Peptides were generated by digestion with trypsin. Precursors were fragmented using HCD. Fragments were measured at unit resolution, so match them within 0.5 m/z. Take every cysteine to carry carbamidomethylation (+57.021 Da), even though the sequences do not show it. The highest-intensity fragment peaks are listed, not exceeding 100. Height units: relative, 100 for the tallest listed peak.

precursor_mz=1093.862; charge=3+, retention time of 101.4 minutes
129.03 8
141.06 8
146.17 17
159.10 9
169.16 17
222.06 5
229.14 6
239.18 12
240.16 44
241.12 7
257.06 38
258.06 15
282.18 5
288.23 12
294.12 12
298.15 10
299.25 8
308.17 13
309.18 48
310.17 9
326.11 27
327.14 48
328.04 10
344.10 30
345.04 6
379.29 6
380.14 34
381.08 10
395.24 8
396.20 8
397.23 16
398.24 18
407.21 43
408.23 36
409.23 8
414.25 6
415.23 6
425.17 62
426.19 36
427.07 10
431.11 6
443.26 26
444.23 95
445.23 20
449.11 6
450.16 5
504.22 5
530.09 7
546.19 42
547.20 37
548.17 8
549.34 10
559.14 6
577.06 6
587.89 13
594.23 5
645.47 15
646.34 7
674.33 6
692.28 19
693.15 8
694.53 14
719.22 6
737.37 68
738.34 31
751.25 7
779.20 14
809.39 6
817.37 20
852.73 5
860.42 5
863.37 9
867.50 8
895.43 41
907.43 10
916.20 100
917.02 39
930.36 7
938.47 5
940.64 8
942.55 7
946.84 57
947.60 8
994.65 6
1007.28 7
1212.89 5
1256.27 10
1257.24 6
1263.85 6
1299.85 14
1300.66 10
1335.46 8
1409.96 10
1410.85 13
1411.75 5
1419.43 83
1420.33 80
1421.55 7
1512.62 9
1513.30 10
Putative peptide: QQSVPAASSYDSPMPPSMEDRAPLPPVPAEK
ID confidence: 99%
Elemental formula: C142H223N37O48S2; Monoisotopic mass: 3278.5588 Da; Matched intensity: 41%; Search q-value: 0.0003
Identified fragments:
- 229.14: a2
- 257.06: b2
- 326.11: b3-H2O
- 344.10: b3
- 425.17: b4-H2O
- 443.26: b4
- 444.23: y4
- 445.23: y4+i
- 546.19: y15³⁺
- 587.89: y11²⁺
- 594.23: b6-NH3
- 645.47: y12²⁺
- 737.37: y7
- 738.34: y7+i
- 751.25: b8-H2O
- 867.50: y16²⁺
- 916.20: y17²⁺
- 946.84: y27³⁺
- 1256.27: y23²⁺
- 1299.85: y24²⁺
- 1419.43: y27²⁺
- 1512.62: y29²⁺